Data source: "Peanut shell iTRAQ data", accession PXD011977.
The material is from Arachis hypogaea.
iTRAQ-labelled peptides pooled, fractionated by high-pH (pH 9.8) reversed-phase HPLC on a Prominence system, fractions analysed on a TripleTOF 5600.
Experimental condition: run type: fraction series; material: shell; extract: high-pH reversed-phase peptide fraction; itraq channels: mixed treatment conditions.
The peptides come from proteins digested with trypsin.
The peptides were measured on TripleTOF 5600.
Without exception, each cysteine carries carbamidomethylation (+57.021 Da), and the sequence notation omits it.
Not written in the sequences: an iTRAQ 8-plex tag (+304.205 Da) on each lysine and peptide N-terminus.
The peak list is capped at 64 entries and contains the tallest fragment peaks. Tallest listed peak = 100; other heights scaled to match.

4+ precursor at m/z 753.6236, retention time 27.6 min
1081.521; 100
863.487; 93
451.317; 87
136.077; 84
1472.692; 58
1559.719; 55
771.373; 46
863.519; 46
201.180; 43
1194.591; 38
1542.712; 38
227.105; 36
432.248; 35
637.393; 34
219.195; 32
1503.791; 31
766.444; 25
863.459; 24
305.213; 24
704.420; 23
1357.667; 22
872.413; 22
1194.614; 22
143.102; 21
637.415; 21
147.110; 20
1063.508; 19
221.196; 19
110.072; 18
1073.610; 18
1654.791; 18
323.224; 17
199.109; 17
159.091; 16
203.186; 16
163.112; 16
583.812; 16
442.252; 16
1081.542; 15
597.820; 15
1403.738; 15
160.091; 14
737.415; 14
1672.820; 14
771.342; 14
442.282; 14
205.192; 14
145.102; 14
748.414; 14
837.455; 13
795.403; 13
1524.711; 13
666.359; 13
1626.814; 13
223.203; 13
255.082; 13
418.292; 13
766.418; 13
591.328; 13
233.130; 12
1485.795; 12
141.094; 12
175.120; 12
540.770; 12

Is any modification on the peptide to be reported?
The answer is no.

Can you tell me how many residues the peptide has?
Its length is 21 residues.

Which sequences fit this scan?
* HSHATQDLYDSIAAGNYPEWK (99%)

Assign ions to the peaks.
451.32 (y1), 637.39 (y2), 766.44 (y3), 863.49 (y4), 432.25 (y4++), 666.36 (b3), 1081.54 (b7), 1194.61 (b8), 597.82 (b8++), 1357.67 (b9), 1472.69 (b10), 1559.72 (b11), 1672.82 (b12), 872.41 (b13++), 748.41 (y3-H2O), 1063.51 (b7-H2O), 1542.71 (b11-NH3), 771.37 (b11-H2O++), 1654.79 (b12-H2O), 110.07 (immonium H), 136.08 (immonium Y), 159.09 (immonium W), 305.21 (intact tag)

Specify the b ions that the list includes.
b3, b7, b8, b9, b10, b11, b12 and b13.

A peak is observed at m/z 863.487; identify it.
The ion observed at m/z 863.487 is y4. It represents the last 4 residues (PEWK), charge 1+.

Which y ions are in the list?
y1, y2, y3 and y4.

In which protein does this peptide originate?
Catalase (Ahy_A07g034852, A0A445CCX1), residues 248 to 268; the same sequence is also encoded elsewhere (other genes: 1).